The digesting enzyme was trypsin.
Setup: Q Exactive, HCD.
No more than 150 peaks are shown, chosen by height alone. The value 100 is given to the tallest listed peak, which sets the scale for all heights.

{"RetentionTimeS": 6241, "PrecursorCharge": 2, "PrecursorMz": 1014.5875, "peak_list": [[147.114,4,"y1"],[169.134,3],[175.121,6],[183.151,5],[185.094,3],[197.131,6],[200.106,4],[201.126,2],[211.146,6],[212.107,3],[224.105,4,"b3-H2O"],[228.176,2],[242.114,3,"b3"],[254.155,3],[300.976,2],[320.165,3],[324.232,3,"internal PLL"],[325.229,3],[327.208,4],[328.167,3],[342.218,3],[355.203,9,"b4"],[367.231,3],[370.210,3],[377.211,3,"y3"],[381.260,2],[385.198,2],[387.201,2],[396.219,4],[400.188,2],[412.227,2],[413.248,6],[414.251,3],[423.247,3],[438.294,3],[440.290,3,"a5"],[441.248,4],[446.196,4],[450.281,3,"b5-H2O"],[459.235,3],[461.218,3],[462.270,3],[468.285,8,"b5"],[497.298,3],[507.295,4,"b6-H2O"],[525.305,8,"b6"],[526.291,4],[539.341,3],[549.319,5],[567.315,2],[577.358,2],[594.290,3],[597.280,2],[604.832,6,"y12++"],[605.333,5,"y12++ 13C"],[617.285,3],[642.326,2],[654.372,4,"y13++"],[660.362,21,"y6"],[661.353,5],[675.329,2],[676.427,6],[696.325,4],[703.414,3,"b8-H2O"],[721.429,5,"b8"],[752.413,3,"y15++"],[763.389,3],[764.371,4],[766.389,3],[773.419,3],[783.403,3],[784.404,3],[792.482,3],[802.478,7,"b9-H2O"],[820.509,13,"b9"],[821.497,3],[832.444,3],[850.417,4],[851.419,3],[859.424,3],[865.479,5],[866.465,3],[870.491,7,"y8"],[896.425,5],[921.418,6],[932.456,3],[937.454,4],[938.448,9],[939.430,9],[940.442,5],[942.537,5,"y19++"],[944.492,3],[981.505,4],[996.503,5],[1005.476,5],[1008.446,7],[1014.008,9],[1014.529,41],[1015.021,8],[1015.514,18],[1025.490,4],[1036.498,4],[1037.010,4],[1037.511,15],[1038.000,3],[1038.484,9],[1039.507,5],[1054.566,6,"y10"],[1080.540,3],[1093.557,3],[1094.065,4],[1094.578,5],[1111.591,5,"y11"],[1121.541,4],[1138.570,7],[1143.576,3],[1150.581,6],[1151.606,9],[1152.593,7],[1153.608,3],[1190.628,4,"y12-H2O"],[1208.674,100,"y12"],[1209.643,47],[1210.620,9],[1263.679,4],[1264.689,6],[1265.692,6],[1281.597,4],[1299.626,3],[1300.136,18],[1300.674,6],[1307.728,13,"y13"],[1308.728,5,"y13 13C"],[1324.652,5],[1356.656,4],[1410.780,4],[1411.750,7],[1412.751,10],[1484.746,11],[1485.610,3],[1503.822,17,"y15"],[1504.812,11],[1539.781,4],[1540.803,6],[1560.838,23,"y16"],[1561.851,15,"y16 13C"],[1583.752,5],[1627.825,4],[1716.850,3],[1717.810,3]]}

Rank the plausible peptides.
GSPLLGPVVPGPSPIPSVTEK (prob. 0.99)

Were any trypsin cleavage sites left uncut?
Count: 0.

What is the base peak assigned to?
m/z 1208.674 corresponds to y12, i.e. the last 12 residues (PGPSPIPSVTEK), charge 1+.